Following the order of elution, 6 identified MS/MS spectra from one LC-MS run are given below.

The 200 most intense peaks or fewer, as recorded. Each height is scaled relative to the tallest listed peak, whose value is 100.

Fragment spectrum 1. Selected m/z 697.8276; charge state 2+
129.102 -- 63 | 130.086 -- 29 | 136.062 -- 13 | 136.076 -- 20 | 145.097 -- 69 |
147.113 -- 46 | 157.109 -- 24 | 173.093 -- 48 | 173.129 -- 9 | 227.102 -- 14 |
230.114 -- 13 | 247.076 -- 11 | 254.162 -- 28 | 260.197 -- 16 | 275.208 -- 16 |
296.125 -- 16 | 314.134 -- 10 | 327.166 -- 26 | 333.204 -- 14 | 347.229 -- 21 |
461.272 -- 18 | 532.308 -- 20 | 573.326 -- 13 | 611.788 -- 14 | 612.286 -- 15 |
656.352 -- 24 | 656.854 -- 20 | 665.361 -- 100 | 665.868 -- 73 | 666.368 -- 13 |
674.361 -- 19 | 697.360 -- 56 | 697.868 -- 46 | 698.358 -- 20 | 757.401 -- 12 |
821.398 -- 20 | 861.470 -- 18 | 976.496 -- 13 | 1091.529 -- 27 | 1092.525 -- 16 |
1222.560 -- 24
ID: TAMDN(deam)SEIAGEKK
Confidence: 0.99
Matched peaks:
y1 +K: 147.11
y2 +K: 275.21
y4 +GE: 461.27
y5 +A: 532.31
y8 +SEI: 861.47
y9 +N(deam): 976.50
y10 +D: 1091.53
y11 +M: 1222.56
y11^2: 611.79
b2 +TA: 173.09
y1-18: 129.10
y1-17: 130.09
a2: 145.10
internal MD: 247.08
y11^2 isotope: 612.29
y10 isotope: 1092.53

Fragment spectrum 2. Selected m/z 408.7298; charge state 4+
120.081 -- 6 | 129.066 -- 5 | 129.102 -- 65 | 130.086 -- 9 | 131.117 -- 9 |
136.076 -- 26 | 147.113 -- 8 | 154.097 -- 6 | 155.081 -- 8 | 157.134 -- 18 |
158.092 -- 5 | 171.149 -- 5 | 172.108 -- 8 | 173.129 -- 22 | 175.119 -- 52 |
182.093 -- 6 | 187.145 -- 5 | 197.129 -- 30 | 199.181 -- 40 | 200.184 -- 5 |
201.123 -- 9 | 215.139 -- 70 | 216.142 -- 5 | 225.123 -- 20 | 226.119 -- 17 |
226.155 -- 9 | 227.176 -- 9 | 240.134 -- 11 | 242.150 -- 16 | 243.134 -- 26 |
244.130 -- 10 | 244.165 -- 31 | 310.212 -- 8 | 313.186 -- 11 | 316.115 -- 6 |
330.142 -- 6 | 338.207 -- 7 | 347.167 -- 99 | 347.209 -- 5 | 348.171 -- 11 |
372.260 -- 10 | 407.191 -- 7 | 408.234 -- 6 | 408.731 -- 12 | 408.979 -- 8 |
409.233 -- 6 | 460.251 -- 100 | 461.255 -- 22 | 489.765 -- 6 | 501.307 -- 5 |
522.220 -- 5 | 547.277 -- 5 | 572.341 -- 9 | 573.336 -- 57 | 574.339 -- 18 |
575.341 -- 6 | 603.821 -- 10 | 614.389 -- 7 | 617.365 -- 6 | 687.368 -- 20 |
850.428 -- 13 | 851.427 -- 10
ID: IQALLDKYN(deam)AEKPK
Confidence: 0.99
Matched peaks:
y1 +K: 147.11
y2 +P: 244.17
y3 +K: 372.26
y4 +E: 501.31
y5 +A: 572.34
y6 +N(deam): 687.37
y7 +Y: 850.43
y8^2 +K: 489.77
y9^2 +D: 547.28
y10^2 +L: 603.82
b2 +IQ: 242.15
b3 +A: 313.19
y1-18: 129.10
y1-17: 130.09
y2-18: 226.16
b2-17: 225.12
parent^4: 408.73
internal N(deam)AE: 316.12
internal DKY: 407.19
internal DKYN(deam): 522.22
imm(Y): 136.08
parent^4 isotope: 408.98
parent^4 2nd isotope: 409.23
y7 isotope: 851.43

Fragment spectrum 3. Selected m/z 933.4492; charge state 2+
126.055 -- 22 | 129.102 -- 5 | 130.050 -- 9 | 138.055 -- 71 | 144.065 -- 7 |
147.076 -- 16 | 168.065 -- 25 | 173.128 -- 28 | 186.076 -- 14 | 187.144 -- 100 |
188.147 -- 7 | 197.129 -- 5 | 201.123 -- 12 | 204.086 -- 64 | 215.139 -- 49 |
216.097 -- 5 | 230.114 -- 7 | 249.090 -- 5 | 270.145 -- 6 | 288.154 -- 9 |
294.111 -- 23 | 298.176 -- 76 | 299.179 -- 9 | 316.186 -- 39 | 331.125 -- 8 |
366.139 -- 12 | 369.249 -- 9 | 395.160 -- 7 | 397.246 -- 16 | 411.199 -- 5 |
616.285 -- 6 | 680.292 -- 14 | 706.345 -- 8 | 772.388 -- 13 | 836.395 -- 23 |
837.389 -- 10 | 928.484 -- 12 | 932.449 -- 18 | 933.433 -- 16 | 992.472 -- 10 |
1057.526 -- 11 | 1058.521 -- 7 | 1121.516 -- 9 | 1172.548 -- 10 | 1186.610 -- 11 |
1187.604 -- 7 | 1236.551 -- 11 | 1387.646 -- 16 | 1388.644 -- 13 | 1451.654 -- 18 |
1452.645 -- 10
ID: TITVSQDEGVRPSTTM(ox)Q
Confidence: 0.99
Matched peaks:
y1 +Q: 147.08
y2 +M(ox): 294.11
y3 +T: 395.16
y6 +PST: 680.29
y7 +R: 836.40
y9 +GV: 992.47
y10 +E: 1121.52
y11 +D: 1236.55
y13 +SQ: 1451.65
b2 +TI: 215.14
b3 +T: 316.19
b11: 1186.61
y1-17: 130.05
y2-64: 230.11
y9-64: 928.48
y10-64: 1057.53
y11-64: 1172.55
y13-64: 1387.65
b2-18: 197.13
b3-18: 298.18
b4-18: 397.25
a2: 187.14
internal TV-28: 173.13
internal TV: 201.12
internal SQ: 216.10
internal TM(ox): 249.09
internal TVS-18: 270.15
internal TVS: 288.15
internal SQD: 331.13
a2 isotope: 188.15
b3-18 isotope: 299.18
y10-64 isotope: 1058.52
b11 isotope: 1187.60
y13-64 isotope: 1388.64
y13 isotope: 1452.65

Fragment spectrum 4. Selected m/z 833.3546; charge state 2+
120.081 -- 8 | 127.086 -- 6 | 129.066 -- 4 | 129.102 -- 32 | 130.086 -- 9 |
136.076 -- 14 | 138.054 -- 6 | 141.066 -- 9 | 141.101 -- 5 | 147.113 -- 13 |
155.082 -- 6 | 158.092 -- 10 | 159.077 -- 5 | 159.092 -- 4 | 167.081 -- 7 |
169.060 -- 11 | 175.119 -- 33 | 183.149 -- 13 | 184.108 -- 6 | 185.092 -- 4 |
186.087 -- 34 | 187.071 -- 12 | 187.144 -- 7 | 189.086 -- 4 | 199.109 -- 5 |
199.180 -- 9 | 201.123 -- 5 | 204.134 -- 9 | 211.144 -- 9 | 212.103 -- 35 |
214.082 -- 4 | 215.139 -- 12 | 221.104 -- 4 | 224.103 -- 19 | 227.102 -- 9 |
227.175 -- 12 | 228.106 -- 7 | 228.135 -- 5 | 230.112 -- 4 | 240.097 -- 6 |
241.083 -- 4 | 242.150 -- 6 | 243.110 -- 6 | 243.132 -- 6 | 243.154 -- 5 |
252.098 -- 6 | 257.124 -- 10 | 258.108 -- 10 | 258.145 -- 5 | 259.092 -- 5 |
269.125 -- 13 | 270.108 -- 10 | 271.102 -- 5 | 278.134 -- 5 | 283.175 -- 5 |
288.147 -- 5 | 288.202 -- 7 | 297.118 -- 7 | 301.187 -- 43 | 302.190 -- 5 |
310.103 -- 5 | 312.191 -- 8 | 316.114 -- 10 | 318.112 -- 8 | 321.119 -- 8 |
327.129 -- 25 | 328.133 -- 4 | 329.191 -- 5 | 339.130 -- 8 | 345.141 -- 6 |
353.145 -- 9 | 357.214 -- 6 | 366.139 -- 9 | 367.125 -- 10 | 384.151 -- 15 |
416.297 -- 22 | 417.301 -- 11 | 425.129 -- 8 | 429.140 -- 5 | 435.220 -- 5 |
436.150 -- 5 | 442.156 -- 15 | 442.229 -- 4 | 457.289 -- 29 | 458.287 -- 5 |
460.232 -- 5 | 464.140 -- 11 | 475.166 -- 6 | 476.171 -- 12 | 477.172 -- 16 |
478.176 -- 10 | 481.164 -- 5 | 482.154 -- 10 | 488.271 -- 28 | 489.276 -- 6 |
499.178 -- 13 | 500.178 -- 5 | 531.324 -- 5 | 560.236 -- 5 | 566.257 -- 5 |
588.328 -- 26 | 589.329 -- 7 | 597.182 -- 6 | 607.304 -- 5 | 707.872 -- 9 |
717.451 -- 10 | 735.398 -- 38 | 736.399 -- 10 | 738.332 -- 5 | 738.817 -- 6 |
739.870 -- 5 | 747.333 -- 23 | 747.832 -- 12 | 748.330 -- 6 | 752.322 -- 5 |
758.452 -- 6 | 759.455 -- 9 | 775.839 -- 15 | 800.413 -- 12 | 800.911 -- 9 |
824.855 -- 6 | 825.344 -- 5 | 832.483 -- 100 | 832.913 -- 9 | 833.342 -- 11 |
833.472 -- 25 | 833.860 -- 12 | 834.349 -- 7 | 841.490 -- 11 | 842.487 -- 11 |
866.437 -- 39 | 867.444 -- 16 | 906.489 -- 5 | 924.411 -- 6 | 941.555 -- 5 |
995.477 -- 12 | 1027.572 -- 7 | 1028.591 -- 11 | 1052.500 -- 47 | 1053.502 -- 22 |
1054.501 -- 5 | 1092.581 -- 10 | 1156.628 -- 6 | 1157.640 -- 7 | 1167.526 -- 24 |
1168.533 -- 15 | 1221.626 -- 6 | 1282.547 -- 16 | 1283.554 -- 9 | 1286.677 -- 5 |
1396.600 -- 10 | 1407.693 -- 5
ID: DGPNDDGEMFMRPGK
Confidence: 0.99
Matched peaks:
y1 +K: 147.11
y2 +G: 204.13
y3 +P: 301.19
y4 +R: 457.29
y5 +M: 588.33
y6 +F: 735.40
y7 +M: 866.44
y8 +E: 995.48
y9 +G: 1052.50
y10 +D: 1167.53
y11 +D: 1282.55
y12 +N: 1396.60
y13^2 +P: 747.33
y14^2 +G: 775.84
b3 +DGP: 270.11
b4 +N: 384.15
b5 +D: 499.18
y1-18: 129.10
y1-17: 130.09
y3-18: 283.18
y13-17^2: 738.82
b3-18: 252.10
b4-18: 366.14
b4-17: 367.13
b5-18: 481.16
b5-17: 482.15
b6-17: 597.18
internal GPN: 269.13
internal GEM: 318.11
internal PND: 327.13
internal FMR: 435.22
internal PNDD: 442.16
internal MFMR: 566.26
imm(F): 120.08
y3 isotope: 302.19
internal PND isotope: 328.13
b5 isotope: 500.18
y5 isotope: 589.33
y6 isotope: 736.40
y13^2 isotope: 747.83
y13^2 2nd isotope: 748.33
y7 isotope: 867.44
y9 isotope: 1053.50
y9 2nd isotope: 1054.50
y10 isotope: 1168.53
y11 isotope: 1283.55

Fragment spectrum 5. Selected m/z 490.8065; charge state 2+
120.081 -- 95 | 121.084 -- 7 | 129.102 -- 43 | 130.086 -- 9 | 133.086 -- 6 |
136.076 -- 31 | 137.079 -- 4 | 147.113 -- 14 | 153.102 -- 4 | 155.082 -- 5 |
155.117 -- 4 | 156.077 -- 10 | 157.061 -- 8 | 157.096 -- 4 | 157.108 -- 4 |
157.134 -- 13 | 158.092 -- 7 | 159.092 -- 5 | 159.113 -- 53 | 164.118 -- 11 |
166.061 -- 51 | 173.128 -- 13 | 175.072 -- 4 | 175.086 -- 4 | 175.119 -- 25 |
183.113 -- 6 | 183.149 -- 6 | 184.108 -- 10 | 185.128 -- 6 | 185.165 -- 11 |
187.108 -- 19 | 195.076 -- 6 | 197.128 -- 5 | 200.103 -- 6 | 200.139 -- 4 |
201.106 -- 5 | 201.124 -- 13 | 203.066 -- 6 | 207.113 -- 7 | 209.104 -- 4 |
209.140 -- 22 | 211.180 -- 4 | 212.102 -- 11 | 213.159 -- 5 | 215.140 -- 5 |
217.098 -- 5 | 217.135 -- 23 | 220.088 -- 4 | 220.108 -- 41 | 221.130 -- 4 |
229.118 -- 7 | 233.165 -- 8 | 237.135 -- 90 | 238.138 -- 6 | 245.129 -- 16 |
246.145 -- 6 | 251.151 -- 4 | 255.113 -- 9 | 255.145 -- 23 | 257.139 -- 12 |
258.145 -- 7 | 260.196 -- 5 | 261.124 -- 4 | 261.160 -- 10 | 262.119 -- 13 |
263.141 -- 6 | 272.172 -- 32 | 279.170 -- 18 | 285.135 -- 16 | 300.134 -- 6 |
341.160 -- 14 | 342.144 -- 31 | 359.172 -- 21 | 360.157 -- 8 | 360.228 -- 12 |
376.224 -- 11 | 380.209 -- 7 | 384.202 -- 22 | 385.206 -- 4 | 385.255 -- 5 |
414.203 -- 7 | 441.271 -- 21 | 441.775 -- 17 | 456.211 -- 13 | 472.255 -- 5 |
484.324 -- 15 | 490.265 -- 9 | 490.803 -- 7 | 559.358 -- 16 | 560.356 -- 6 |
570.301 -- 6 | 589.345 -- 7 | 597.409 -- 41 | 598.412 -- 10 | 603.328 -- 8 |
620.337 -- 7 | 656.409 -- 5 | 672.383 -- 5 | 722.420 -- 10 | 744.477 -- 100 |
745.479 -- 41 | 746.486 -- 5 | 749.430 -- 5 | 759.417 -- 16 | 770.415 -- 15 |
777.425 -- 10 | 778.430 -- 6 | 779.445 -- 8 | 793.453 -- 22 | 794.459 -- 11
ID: VHFLVIPR
Confidence: 0.99
Matched peaks:
y1 +R: 175.12
y2 +P: 272.17
y3 +I: 385.26
y4 +V: 484.32
y5 +L: 597.41
y6 +F: 744.48
y7^2 +H: 441.27
b2 +VH: 237.14
b3 +F: 384.20
y1-18: 157.11
y1-17: 158.09
y2-17: 255.15
a2: 209.14
parent^2: 490.80
internal FLV: 360.23
imm(F): 120.08
imm(F) isotope: 121.08
b2 isotope: 238.14
b3 isotope: 385.21
y7^2 isotope: 441.78
y5 isotope: 598.41
y6 isotope: 745.48
y6 2nd isotope: 746.49

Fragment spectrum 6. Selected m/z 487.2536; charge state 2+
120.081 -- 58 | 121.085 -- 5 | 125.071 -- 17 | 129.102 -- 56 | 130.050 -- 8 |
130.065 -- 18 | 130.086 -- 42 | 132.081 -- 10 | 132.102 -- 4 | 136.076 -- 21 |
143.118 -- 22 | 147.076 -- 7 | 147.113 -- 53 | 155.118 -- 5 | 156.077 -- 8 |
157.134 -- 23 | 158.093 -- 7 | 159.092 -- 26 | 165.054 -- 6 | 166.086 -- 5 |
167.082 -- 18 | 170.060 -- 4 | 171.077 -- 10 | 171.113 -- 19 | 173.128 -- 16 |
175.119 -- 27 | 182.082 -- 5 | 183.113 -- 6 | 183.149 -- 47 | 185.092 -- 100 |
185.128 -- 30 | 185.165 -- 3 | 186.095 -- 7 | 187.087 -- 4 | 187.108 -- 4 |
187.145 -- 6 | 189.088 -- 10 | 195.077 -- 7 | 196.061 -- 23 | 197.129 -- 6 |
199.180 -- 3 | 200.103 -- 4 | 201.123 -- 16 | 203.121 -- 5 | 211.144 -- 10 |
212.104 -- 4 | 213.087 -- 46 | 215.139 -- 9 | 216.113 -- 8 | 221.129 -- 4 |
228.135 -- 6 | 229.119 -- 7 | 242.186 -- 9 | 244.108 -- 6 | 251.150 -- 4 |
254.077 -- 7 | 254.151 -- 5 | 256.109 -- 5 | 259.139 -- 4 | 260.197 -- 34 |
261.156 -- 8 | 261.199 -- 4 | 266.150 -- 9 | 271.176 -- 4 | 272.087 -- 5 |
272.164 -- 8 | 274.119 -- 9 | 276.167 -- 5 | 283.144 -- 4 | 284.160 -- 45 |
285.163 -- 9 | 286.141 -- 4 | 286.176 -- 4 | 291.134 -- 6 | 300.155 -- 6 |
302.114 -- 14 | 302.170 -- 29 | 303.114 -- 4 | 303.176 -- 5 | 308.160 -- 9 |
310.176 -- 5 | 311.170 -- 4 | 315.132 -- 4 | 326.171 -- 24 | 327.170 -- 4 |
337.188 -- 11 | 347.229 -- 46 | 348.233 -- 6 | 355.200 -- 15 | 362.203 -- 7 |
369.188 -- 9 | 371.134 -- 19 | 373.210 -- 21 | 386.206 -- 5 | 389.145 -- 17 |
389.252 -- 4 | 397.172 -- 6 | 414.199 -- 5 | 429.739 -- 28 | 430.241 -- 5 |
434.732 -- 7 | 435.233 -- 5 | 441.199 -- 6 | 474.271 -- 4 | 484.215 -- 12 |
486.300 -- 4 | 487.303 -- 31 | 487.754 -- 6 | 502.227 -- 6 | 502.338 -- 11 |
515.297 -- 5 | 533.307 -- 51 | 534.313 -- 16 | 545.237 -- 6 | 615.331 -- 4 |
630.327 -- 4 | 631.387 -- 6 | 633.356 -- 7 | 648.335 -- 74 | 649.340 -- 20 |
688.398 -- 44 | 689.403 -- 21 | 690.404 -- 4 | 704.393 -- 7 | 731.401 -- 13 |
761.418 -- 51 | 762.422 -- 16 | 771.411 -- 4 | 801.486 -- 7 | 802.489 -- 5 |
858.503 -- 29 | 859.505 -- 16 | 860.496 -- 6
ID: DPIDWSLK
Confidence: 0.99
Matched peaks:
y1 +K: 147.11
y2 +L: 260.20
y3 +S: 347.23
y4 +W: 533.31
y5 +D: 648.34
y6 +I: 761.42
y7^2 +P: 429.74
b2 +DP: 213.09
b3 +I: 326.17
b4 +D: 441.20
y1-18: 129.10
y1-17: 130.09
y2-18: 242.19
y4-18: 515.30
y5-18: 630.33
b2-18: 195.08
b3-18: 308.16
a2: 185.09
internal DWS-18: 371.13
internal DWS: 389.15
internal IDWS: 502.23
imm(W): 159.09
a2 isotope: 186.10
y2 isotope: 261.20
y3 isotope: 348.23
y7^2 isotope: 430.24
y4 isotope: 534.31
y5 isotope: 649.34
y6 isotope: 762.42

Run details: The biological source of the sample is Mus musculus. The study examines how loss of complex I subunit NDUFS4, in a mouse model of Leigh syndrome, affects complex I structure, assembly and function. This dataset gives label-free relative quantification of proteins in kidney mitochondrial membranes from wild-type and ndufs4 knockout littermates, with repeated injections of one sample per genotype. Sample conditions: material: kidney mitochondrial membranes; genotype: wild type; health: healthy; time: age 4-5 weeks. enzyme=trypsin. Mass spectrometer Q Exactive HF, fragmentation HCD.